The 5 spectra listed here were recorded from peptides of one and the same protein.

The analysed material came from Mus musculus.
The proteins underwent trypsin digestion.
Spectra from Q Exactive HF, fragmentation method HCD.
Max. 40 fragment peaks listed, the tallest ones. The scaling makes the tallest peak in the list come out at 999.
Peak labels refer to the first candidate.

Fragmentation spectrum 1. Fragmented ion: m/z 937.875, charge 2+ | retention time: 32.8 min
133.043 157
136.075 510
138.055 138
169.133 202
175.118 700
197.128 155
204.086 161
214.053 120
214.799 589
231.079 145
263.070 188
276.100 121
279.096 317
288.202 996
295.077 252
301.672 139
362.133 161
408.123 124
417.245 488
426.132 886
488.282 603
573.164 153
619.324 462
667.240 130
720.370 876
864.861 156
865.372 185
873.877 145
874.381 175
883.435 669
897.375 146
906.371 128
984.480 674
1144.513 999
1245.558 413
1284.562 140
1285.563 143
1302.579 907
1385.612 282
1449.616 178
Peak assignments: 175.118 y(1) +R, 288.202 y(2) +L, 417.245 y(3) +E, 488.282 y(4) +A, 619.324 y(5) +M, 720.370 y(6) +T, 883.435 y(7) +Y, 984.480 y(8) +T, 1144.513 y(9) +C[Carbamidomethyl], 1245.558 y(10) +T, 1302.579 y(11) +G, 1449.616 y(12) +M[Oxidation], 279.096 b(2) +YD, 426.132 b(3) +M[Oxidation], 573.164 b(4) +M[Oxidation], 1284.562 y(11)-H2O, 1285.563 y(11)-NH3, 1385.612 y(12)-CH4SO, 362.133 b(3)-CH4SO, 408.123 b(3)-H2O, 667.240 b(6)-CH4SO, 263.070 internal DM[Oxidation], 295.077 internal M[Oxidation]M[Oxidation], 133.043 C(cam) immonium, 136.075 Y immonium
Likeliest peptide: YDM[Oxidation]M[Oxidation]GTC[Carbamidomethyl]TYTMAELR [99%]

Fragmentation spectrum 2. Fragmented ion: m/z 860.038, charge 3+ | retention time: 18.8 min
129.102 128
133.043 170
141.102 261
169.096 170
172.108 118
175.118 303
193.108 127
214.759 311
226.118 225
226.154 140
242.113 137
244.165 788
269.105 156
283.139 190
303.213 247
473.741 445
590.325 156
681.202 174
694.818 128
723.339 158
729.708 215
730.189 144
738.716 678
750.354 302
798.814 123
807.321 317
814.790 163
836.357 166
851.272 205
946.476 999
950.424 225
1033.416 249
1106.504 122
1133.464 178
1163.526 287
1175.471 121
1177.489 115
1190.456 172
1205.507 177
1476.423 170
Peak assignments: 175.118 y(1) +R, 303.213 y(2) +K, 590.325 y(5) +SAE, 750.354 y(6) +C[Carbamidomethyl], 946.476 y(8) +PV, 473.741 y(8)++, 1106.504 y(9) +C[Carbamidomethyl], 1163.526 y(10) +G, 694.818 y(12)++ +PQ, 723.339 y(13)++ +G, 1033.416 y(19)++, 1133.464 y(21)++ +SL, 1205.507 y(23)++ +GS, 836.357 y(24)+++ +P, 169.096 b(2) +AP, 226.118 b(3) +G, 1190.456 b(13), 141.102 a(2), 242.113 internal PGS, 283.139 internal GPQ, 133.043 C(cam) immonium
Likeliest peptide: APGSSLGC[Carbamidomethyl]GEGC[Carbamidomethyl]GPQGC[Carbamidomethyl]PVC[Carbamidomethyl]SAEKR [99%]

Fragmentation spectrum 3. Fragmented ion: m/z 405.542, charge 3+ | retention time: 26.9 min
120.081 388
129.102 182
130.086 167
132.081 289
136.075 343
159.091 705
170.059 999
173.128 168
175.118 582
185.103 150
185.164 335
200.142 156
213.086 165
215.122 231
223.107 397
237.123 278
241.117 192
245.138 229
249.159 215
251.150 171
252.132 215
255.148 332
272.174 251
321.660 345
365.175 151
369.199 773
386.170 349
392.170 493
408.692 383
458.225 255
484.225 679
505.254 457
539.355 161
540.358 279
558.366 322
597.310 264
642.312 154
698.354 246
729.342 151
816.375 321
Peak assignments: 175.118 y(1) +R, 392.170 y(3) +GC[Carbamidomethyl], 505.254 y(4) +L, 642.312 y(5) +H, 321.660 y(5)++, 729.342 y(6) +S, 365.175 y(6)++, 816.375 y(7) +S, 408.692 y(7)++, 458.225 y(8)++ +V, 272.174 a(2), 159.091 W immonium
Likeliest peptide: WLVSSHLGC[Carbamidomethyl]R [99%]

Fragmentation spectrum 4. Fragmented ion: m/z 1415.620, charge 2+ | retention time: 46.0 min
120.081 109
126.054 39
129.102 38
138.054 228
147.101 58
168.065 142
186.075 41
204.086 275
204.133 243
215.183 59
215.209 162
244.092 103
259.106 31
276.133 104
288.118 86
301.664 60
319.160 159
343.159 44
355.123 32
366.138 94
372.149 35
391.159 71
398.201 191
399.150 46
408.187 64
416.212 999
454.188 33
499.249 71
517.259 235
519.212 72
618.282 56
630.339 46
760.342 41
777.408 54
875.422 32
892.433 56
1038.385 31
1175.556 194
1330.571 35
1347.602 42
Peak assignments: 204.133 y(2) +GK, 319.160 y(3) +D, 416.212 y(4) +P, 517.259 y(5) +T, 630.339 y(6) +L, 777.408 y(7) +F, 892.433 y(8) +D, 1175.556 y(11) +PAD, 1347.602 y(13) +GD, 276.133 b(2) +FQ, 391.159 b(3) +D, 519.212 b(4) +Q, 618.282 b(5) +V, 875.422 b(8) +SGL, 129.102 y(1)-H2O, 398.201 y(4)-H2O, 499.249 y(5)-H2O, 1330.571 y(13)-NH3, 259.106 b(2)-NH3, 244.092 internal QD, 343.159 internal DQV, 372.149 internal QDQ, 399.150 internal DPAD, 120.081 F immonium
Likeliest peptide: FQDQVSGLC[Carbamidomethyl]GNYNGDPADDFLTPDGK [99%]

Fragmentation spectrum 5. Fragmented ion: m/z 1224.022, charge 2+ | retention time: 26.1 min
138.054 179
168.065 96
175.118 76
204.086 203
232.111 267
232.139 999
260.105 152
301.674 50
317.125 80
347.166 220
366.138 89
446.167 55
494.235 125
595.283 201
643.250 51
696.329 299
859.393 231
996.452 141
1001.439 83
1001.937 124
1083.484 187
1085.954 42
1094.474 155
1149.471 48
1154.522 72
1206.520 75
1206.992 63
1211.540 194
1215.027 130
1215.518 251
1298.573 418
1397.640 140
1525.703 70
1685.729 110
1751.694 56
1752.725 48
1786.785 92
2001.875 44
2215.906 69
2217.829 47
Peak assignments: 175.118 y(1) +R, 232.139 y(2) +G, 347.166 y(3) +D, 494.235 y(4) +F, 595.283 y(5) +T, 696.329 y(6) +T, 859.393 y(7) +Y, 996.452 y(8) +H, 1083.484 y(9) +S, 1154.522 y(10) +A, 1211.540 y(11) +G, 1298.573 y(12) +S, 1397.640 y(13) +V, 1525.703 y(14) +Q, 1685.729 y(15) +C[Carbamidomethyl], 1786.785 y(16) +T, 2001.875 y(19) +GSA, 1001.439 y(19)++, 1094.474 y(21)++ +GE, 260.105 b(2) +C[Carbamidomethyl]V, 317.125 b(3) +G, 446.167 b(4) +E, 1149.471 b(11), 1751.694 b(17), 2215.906 b(21), 1085.954 y(21)-NH3++, 643.250 b(7)-H2O, 232.111 a(2), 1215.027 prec-H2O++, 1215.518 prec-NH3++, 1001.937 y(19)++ iso1
Likeliest peptide: C[Carbamidomethyl]VGEGSATC[Carbamidomethyl]QVSGASHYTTFDGR [99%]

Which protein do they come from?
Mucin-2 (Fcgbpl1, E9PVG8).